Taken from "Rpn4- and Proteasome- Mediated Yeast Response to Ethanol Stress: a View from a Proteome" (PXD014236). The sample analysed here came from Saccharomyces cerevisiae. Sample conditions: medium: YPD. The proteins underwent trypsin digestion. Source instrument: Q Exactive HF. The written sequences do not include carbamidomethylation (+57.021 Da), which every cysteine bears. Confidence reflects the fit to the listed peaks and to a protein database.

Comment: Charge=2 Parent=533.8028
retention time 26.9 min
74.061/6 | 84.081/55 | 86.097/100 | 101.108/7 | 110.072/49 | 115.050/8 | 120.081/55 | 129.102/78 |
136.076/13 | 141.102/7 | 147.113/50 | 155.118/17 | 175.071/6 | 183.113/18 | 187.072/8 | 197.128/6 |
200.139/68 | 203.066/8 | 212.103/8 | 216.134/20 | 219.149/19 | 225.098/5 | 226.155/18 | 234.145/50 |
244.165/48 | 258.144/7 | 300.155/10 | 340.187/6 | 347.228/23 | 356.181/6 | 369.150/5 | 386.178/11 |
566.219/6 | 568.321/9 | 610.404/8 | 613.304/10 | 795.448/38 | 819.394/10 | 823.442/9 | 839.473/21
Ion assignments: 84.08 is immonium K-NH3, 86.10 is immonium L/I, 101.11 is immonium K, 129.10 is y1-H2O, 147.11 is y1, 200.14 is a2, 226.16 is y2-H2O, 244.17 is y2, 386.18 is internal NDR, 610.40 is y5, 613.30 is b5, 795.45 is a7, 823.44 is b7, 839.47 is y7
Assignment: NINDRPIPK
Estimated confidence: confident, 99%
Other candidates: none
Mods: none
Elemental formula: C46H79N15O14
Monoisotopic mass: 1065.5931 Da
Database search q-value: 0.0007
Source protein: Uncharacterized protein YOL098C (YOL098C, Q12496)
Precursor neutral mass: 1065.591 Da